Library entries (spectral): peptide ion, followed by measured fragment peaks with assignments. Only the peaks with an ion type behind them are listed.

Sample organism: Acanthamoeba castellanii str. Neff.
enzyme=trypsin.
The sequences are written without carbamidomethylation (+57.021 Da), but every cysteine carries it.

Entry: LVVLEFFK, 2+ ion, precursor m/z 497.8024
120.081 5 [imm F]
129.103 5 [y1-H2O]
130.087 3 [y1-NH3]
147.113 8 [y1]
171.149 3 [internal-VV-CO]
185.165 88 [a2]
199.144 2 [internal-VV]
213.160 43 [b2]
243.134 6 [internal-LE]
249.124 1 [internal-EF-CO]
267.149 2 [internal-FF-CO]
276.170 2 [y2-H2O]
277.118 3 [internal-EF]
294.181 21 [y2]
295.147 2 [internal-FF]
312.228 3 [b3]
342.202 16 [internal-VLE]
390.202 7 [internal-LEF]
424.187 3 [internal-EFF]
441.249 24 [y3]
489.271 8 [internal-VLEF]
537.272 2 [internal-LEFF]
552.281 8 [y4-H2O]
570.292 21 [y4]
683.376 35 [y5]
782.444 100 [y6]
881.512 17 [y7]
Match confidence: 99%

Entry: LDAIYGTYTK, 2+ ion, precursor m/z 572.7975
129.103 66 [y1-H2O]
130.086 5 [y1-NH3]
136.076 33 [imm Y]
147.113 22 [y1]
201.125 32 [a2]
229.118 100 [b2]
237.123 6 [internal-TY-CO]
248.161 8 [y2]
265.119 6 [internal-TY]
300.156 46 [b3]
304.129 12 [internal-YGT-H2O]
322.141 10 [internal-YGT]
411.224 24 [y3]
569.293 14 [y5]
732.359 89 [y6]
Match confidence: 99%

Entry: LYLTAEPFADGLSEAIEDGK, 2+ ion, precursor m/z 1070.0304
120.081 3 [imm F]
129.103 2 [y1-H2O]
136.076 8 [imm Y]
173.092 4 [internal-TA]
197.129 3 [internal-LT-H2O]
204.134 5 [y2]
215.139 3 [internal-LT]
243.134 2 [internal-IE]
249.160 14 [a2]
268.166 5 [internal-LTA-H2O]
277.155 22 [b2]
286.177 2 [internal-LTA]
302.136 3 [y3-NH3]
314.173 3 [internal-EAI]
319.161 3 [y3]
360.193 4 [internal-YLT-H2O]
378.204 4 [internal-YLT]
390.239 5 [b3]
415.218 4 [internal-LTAE]
431.183 2 [y4-NH3]
448.204 7 [y4]
449.240 4 [internal-YLTA]
473.276 4 [b4-H2O]
544.313 3 [b5-H2O]
561.283 4 [y5]
562.324 3 [b5]
632.322 5 [y6]
673.357 7 [b6-H2O]
691.365 4 [b6]
761.369 2 [y7]
848.398 10 [y8]
1001.488 4 [y10-NH3]
1018.505 20 [y10]
1133.526 11 [y11]
1204.554 6 [y12]
1351.626 2 [y13]
1448.696 100 [y14]
1577.720 5 [y15]
Match confidence: 99%

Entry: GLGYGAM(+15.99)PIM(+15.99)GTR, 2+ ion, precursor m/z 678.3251
136.076 37 [imm Y]
143.118 24 [a2]
171.113 13 [b2]
175.119 16 [y1]
228.134 19 [b3]
278.114 6 [internal-GYG]
333.189 9 [y3]
480.226 7 [y4]
501.243 5 [b6-H2O]
564.761 5 [y10²⁺]
602.290 5 [b7-CH4SO]
626.363 47 [y6-CH4SO]
648.275 5 [b7-H2O]
690.360 100 [y6]
773.397 25 [y7-CH4SO]
844.435 13 [y8-CH4SO]
901.456 61 [y9-CH4SO]
908.435 10 [y8]
965.455 47 [y9]
1121.544 16 [y11-CH4SO]
1185.529 8 [y11]
Match confidence: 99%